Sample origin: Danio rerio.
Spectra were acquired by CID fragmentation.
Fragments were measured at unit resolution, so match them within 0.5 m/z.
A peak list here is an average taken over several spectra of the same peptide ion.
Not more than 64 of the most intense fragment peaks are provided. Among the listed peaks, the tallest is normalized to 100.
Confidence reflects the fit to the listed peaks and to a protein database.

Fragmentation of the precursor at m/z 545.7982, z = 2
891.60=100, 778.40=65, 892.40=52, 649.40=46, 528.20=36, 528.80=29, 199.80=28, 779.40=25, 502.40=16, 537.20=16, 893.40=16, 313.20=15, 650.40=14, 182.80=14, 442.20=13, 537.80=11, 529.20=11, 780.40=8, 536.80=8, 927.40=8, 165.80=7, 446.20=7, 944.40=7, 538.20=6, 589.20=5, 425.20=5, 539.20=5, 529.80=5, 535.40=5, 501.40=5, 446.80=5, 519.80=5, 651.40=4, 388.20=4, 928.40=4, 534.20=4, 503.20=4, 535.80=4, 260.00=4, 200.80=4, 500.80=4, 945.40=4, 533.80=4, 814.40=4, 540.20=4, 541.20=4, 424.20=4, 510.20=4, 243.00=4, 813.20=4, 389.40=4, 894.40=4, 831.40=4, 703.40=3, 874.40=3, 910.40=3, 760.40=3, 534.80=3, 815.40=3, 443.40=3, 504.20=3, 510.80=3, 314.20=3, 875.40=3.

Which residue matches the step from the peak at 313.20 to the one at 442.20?
Subtraction gives 129.00, which matches the residue mass of glutamate (E) (129.04).

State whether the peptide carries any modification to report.
No modification to report.

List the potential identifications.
{"AQLEFNQLK": "almost certain"}

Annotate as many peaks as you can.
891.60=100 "y7", 778.40=65 "y6", 892.40=52 "y7 13C", 649.40=46 "y5", 528.20=36 "?", 528.80=29 "?", 199.80=28 "b2", 779.40=25 "y6 13C", 502.40=16 "y4", 537.20=16 "?", 893.40=16 "?", 313.20=15 "b3", 650.40=14 "y5 13C", 182.80=14 "?", 442.20=13 "b4", 537.80=11 "?", 529.20=11 "?", 780.40=8 "?", 536.80=8 "?", 927.40=8 "b8-NH3", 165.80=7 "?", 446.20=7 "?", 944.40=7 "b8", 538.20=6 "?", 589.20=5 "b5", 425.20=5 "b4-NH3", 539.20=5 "?", 529.80=5 "?", 535.40=5 "?", 501.40=5 "?", 446.80=5 "?", 519.80=5 "?", 651.40=4 "?", 388.20=4 "y3", 928.40=4 "b8-NH3 13C", 534.20=4 "?", 503.20=4 "y4 13C", 535.80=4 "?", 260.00=4 "?", 200.80=4 "?", 500.80=4 "?", 945.40=4 "b8 13C", 533.80=4 "?", 814.40=4 "b7-NH3", 540.20=4 "?", 541.20=4 "?", 424.20=4 "b4-H2O", 510.20=4 "?", 243.00=4 "?", 813.20=4 "?", 389.40=4 "?", 894.40=4 "?", 831.40=4 "b7", 703.40=3 "b6", 874.40=3 "?", 910.40=3 "?", 760.40=3 "y6-H2O", 534.80=3 "?", 815.40=3 "?", 443.40=3 "b4 13C", 504.20=3 "?", 510.80=3 "?", 314.20=3 "?", 875.40=3 "?".